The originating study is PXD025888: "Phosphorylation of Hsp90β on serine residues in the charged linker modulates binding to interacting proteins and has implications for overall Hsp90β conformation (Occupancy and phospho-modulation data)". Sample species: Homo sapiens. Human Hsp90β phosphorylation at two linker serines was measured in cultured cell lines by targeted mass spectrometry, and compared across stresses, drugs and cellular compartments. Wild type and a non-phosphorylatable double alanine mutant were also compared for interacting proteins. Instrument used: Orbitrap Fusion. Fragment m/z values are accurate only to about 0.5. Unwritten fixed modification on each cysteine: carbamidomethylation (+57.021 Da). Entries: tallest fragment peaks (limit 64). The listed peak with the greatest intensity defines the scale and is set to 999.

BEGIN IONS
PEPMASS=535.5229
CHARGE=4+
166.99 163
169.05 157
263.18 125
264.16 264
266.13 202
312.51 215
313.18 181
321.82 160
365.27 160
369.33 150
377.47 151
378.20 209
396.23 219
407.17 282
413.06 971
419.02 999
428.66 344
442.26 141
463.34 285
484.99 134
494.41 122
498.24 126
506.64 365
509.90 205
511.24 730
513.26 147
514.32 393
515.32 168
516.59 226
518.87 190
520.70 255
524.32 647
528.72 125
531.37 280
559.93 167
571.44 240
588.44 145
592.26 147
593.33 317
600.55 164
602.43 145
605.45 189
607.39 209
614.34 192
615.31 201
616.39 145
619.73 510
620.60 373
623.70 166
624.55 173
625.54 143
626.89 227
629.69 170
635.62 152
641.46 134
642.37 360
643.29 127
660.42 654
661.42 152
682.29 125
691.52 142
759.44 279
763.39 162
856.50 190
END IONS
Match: R(+10.01)PNK(+8.01)QEESES(+79.97)PVER(+10.01)PLK(+8.01), probability 0.95
PTMs: a heavy SILAC label on R1, a heavy SILAC label on K4, phosphorylation on S10, a heavy SILAC label on R14 and a heavy SILAC label on K17
Elemental formula: C61[13C]24H144N15[15N]12O33P
Error: +0.8 ppm
Backbone bonds with an ion: 9 of 16
Source protein: SRSF protein kinase 1 (SRPK1, Q96SB4)
Neutral mass: 2138.062 Da
Peak annotations: 264.16 [b(2)], 365.27 [y(3)], 378.20 [b(3)], 494.41 [b(8)²⁺], 511.24 [prec-H3PO4⁴⁺], 514.32 [b(4)], 515.32 [b(4)+i], 531.37 [y(4)], 571.44 [y(10)-H3PO4²⁺], 593.33 [b(10)-H3PO4²⁺], 614.34 [a(5)], 642.37 [b(5) or b(10)²⁺], 660.42 [y(5)], 661.42 [y(5)+i], 691.52 [b(12)-H3PO4²⁺], 759.44 [y(6)], 856.50 [y(7)]